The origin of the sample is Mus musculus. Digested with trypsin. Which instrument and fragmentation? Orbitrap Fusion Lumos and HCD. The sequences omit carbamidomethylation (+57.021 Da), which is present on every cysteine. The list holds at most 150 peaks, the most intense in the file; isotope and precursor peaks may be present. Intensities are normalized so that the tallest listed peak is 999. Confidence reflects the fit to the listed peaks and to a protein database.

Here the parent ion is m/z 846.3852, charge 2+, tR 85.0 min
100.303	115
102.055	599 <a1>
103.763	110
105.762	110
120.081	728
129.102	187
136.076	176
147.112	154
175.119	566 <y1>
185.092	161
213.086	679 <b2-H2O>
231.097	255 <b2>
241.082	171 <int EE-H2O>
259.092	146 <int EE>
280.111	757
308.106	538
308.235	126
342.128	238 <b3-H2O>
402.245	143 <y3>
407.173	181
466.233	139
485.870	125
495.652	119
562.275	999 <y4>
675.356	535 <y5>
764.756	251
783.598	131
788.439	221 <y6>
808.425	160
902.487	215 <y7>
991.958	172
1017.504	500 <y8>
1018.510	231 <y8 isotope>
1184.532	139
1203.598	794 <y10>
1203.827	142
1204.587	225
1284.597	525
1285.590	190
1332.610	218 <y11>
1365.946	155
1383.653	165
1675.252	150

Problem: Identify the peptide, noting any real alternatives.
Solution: ETEEGEDNLLCNLR (0.90)